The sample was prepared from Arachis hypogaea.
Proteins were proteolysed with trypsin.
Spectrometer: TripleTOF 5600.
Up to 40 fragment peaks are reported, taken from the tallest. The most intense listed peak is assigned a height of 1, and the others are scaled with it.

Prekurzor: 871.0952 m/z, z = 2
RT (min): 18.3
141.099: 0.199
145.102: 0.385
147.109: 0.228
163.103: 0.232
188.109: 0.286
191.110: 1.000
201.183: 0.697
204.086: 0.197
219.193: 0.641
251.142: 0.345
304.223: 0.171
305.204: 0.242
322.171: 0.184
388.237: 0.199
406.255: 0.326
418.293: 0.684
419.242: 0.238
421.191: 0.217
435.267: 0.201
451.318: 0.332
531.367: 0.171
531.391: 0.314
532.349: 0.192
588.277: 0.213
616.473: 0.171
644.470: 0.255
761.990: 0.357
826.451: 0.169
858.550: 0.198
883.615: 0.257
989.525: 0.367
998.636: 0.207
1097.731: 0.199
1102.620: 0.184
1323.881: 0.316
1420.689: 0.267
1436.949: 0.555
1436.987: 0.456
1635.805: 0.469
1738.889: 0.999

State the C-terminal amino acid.
K, lysine.

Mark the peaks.
b1 (418.293); y1 (451.318); y6 (1323.881); b2 (531.391); y2 (883.615); b3 (644.470); y3 (998.636); y4 (1097.731); b5 (858.550); a3 (616.473)

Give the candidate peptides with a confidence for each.
[+304.2054]-LLLVDK[+304.2054]K[+304.2054] - 99%